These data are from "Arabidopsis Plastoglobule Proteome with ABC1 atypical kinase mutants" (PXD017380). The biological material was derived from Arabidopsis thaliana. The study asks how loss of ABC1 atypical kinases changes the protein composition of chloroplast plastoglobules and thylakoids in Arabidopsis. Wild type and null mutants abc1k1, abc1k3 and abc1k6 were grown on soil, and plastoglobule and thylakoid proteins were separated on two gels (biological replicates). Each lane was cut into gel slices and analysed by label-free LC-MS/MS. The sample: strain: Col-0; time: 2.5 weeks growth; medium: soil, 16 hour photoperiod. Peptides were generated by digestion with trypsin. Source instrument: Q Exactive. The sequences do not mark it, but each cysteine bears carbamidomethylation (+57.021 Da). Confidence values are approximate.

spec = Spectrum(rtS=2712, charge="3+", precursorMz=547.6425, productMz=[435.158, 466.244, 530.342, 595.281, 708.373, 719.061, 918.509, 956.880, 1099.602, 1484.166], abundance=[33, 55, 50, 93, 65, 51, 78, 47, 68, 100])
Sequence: VYTVFLPLIEGSFR (high)
Modified residues: none; Elemental formula: C80H121N17O20; Explained intensity: 45%; Bond coverage: 4 of 13; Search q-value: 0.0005
Peak assignments:
y4: 466.24
y5: 595.28
y6: 708.37
y8: 918.51